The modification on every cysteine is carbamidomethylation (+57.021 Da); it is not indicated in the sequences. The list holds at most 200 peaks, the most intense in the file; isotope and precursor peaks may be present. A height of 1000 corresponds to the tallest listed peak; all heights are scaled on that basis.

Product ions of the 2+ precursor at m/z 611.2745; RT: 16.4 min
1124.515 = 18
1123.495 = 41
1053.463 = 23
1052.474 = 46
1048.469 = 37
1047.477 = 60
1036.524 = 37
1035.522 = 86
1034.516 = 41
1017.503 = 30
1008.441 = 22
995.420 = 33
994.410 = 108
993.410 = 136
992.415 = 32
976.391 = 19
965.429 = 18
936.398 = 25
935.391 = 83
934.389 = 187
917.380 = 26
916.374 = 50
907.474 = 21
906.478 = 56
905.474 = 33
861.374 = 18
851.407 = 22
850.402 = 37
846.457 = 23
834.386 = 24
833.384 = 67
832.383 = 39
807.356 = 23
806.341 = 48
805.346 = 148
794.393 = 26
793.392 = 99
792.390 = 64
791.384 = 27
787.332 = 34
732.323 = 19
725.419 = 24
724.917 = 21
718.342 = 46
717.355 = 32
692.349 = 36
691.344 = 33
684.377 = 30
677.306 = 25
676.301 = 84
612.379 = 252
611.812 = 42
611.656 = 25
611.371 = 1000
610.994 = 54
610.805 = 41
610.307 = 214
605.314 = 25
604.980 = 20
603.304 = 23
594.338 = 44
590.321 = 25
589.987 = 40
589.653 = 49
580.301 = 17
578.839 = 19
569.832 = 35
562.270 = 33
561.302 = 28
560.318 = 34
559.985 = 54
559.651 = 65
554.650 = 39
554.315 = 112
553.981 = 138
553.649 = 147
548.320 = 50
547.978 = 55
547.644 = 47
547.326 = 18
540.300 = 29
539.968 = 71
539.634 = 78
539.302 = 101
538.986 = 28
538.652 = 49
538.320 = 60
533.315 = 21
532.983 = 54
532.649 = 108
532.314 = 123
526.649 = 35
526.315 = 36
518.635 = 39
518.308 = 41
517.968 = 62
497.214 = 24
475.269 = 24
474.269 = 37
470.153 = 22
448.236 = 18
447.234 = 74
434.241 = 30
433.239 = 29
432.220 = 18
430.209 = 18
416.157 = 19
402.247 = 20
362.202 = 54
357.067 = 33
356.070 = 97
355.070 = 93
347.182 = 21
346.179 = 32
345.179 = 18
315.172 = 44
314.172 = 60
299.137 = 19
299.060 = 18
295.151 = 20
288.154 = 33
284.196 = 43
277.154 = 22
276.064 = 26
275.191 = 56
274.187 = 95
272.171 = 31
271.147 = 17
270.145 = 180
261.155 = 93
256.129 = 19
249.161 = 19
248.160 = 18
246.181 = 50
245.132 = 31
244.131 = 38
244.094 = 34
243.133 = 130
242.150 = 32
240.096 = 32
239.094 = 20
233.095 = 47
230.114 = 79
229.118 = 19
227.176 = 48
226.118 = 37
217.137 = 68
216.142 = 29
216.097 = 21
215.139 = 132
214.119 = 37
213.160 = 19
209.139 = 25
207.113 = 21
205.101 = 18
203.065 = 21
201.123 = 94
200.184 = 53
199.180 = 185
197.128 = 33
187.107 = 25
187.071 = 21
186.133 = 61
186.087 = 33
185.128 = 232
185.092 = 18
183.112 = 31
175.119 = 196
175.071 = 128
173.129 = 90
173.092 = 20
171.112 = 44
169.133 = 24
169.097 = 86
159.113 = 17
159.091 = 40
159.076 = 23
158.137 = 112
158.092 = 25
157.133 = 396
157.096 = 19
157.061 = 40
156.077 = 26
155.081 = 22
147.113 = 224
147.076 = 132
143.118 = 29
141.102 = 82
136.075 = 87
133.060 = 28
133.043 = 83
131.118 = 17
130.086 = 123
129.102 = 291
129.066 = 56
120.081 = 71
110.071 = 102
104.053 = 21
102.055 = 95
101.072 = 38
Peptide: SSLEENDWNK (confident, 99%)
Modifications: none
Monoisotopic mass: 1220.5309 Da
Cleavages seen: 7 of 9
Measured neutral mass: 1220.534 Da
Ions assigned: [(102.055, "Imm-E"), (129.102, "y1-H2O"), (130.086, "y1-NH3"), (147.076, "a2"), (147.113, "y1"), (157.061, "b2-H2O"), (159.091, "Imm-W"), (175.071, "b2"), (244.131, "y2-NH3"), (261.155, "y2"), (270.145, "b3-H2O"), (271.147, "b3-H2O isotope"), (288.154, "b3"), (416.157, "int(NDW)"), (430.209, "y3-NH3"), (447.234, "y3"), (448.236, "y3 isotope"), (676.301, "y5"), (677.306, "y5 isotope"), (787.332, "y6-H2O"), (805.346, "y6"), (916.374, "y7-H2O"), (917.380, "y7-H2O isotope"), (934.389, "y7"), (935.391, "y7 isotope"), (936.398, "y7 2nd isotope"), (1047.477, "y8")]

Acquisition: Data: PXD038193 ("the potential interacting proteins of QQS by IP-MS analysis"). Taxon: Arabidopsis thaliana. Anthers at flower stages 12-15 were collected; proteins were immunoprecipitated via the FLAG or GFP tag and analysed by LC-MS/MS on an LTQ instrument. Sample conditions: material: anthers; time: flower stage 12-15; genotype: QQS overexpression (35S:QQS-Flag); extract: anti-FLAG immunoprecipitation. The digesting enzyme was trypsin. The fragmentation method was HCD, and the measurements were made on LTQ.